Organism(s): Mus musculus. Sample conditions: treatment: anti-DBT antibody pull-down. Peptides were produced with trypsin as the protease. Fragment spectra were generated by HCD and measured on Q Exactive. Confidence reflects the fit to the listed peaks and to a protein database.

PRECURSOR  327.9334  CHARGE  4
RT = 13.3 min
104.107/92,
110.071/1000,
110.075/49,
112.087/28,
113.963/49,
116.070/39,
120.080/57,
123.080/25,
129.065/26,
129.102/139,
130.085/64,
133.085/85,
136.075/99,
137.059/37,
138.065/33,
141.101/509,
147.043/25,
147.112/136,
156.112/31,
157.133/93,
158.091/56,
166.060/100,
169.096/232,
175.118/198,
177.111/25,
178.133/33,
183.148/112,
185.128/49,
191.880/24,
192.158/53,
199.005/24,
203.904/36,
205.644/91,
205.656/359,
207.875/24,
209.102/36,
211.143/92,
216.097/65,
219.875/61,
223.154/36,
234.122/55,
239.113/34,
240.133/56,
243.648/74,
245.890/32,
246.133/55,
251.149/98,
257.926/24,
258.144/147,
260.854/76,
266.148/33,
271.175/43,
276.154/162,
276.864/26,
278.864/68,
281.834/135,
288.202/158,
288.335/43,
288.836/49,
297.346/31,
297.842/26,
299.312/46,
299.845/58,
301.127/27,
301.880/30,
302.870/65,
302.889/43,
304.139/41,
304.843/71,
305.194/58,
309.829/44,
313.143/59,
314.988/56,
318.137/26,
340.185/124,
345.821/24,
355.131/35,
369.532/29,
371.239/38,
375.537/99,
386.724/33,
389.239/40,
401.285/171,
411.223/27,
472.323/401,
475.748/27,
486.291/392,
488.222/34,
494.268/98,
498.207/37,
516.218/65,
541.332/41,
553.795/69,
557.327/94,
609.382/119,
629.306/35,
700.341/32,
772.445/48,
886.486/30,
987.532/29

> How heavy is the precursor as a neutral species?
1307.704 Da, i.e. (m/z − 1.00728) × 4.

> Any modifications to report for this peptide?
Nope.

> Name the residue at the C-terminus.
Arginine [R].

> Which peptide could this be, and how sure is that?
AIHTNYHALLR
Conf.: confident

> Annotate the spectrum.
110.071 immonium H, 472.323 y4, 175.118 y1, 401.285 y3, 288.202 y2, 609.382 y5, 375.537 y9^3+, 136.075 immonium Y, 494.268 y8^2+, 157.133 a2, 553.795 y9-H2O^2+, 516.218 internal-HTNY, 305.194 y5^2+, 158.091 y1-NH3, 185.128 b2, 772.445 y6, 271.175 y2-NH3, 386.724 y6^2+, 700.341 b6, 886.486 y7, 987.532 y8, 112.087 immonium R-NH3